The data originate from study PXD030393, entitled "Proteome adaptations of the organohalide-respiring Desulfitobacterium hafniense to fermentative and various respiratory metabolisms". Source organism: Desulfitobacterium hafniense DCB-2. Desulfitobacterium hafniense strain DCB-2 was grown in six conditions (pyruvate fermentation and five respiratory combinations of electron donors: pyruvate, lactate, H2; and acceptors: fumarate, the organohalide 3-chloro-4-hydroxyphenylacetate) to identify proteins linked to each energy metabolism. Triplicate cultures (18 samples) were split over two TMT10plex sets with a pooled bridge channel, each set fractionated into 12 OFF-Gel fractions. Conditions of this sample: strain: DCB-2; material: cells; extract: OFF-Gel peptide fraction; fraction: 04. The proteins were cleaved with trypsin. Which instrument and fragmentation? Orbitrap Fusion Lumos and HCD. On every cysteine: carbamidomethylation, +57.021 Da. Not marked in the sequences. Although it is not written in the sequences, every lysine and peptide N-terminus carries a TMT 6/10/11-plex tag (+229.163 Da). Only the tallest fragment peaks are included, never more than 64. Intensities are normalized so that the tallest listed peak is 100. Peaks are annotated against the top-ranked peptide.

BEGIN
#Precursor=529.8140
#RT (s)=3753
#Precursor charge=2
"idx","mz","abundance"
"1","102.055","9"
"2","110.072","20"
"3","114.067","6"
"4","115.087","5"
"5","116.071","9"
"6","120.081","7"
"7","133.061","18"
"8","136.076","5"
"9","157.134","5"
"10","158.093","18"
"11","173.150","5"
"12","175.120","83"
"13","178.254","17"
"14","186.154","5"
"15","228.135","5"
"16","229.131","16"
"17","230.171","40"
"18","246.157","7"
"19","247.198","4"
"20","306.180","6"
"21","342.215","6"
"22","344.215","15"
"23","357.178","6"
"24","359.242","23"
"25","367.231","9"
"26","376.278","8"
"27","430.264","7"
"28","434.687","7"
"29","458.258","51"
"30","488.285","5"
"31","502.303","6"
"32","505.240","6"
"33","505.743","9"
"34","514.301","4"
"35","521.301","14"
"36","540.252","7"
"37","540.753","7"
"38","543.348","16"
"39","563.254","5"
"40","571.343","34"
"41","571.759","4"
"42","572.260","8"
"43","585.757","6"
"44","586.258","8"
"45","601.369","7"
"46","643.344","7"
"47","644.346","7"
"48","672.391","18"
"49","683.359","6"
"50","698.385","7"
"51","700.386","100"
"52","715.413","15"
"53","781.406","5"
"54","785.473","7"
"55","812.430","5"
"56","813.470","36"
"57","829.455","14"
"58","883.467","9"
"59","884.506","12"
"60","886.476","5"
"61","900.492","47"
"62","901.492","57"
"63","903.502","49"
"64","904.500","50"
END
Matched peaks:
y1 175.120
y2 246.157
y3 359.242
y4 488.285
y5 601.369
y6 715.413
b1 344.215
b2 458.258
b3 571.343
b4 700.386
b5 813.470
b6 884.506
y1-NH3 158.093
y2-NH3 229.131
y3-NH3 342.215
y6-NH3 698.385
b4-NH3 683.359
a2 430.264
a3 543.348
a4 672.391
a5 785.473
parent-NH3²⁺ 521.301
NL internal 228.135
NLE internal 357.178
imm(E) 102.055
cleaved tag 230.171
Candidate: NNLELAR, 99%
Modifications: only the fixed ones
Formula: C42[13C]4H80N13[15N]O14
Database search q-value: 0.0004
Organism: Desulfitobacterium hafniense
Observed mass: 1057.613 Da
Order taken from the database: none